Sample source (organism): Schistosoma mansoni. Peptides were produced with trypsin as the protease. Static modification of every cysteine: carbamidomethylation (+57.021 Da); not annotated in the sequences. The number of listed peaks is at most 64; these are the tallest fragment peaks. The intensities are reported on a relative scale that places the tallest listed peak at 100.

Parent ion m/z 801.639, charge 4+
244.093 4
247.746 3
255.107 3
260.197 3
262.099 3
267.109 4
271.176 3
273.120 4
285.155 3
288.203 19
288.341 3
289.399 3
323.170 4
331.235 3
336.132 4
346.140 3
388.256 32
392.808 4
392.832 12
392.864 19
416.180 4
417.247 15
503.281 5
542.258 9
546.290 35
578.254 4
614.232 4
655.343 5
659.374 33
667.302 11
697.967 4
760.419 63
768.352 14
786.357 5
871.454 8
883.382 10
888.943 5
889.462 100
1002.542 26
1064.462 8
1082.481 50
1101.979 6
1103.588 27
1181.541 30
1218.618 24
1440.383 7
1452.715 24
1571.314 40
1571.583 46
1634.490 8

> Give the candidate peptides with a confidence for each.
EHSLEATDQAVQSAVGQSFDTLETLEELR
ID confidence: very high

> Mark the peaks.
288.203,y2 +LR
417.247,y3 +E
546.290,y4 +E
659.374,y5 +L
760.419,y6 +T
889.462,y7 +E
1002.542,y8 +L
1103.588,y9 +T
1218.618,y10 +D
1452.715,y12 +SF
267.109,b2 +EH
667.302,b6
768.352,b7 +T
883.382,b8 +D
1082.481,b10 +QA
1181.541,b11 +V
271.176,y2-NH3
871.454,y7-H2O
336.132,b3-H2O
578.254,b5-H2O
1064.462,b10-H2O
244.093,int DQ
255.107,int GQS-H2O
273.120,int GQS
285.155,int VGQ
416.180,int ATDQ

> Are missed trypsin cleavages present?
It has none.

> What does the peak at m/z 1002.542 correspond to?
m/z: 1002.542 | Ion: y8 | Description: the last 8 residues (LETLEELR), charge 1+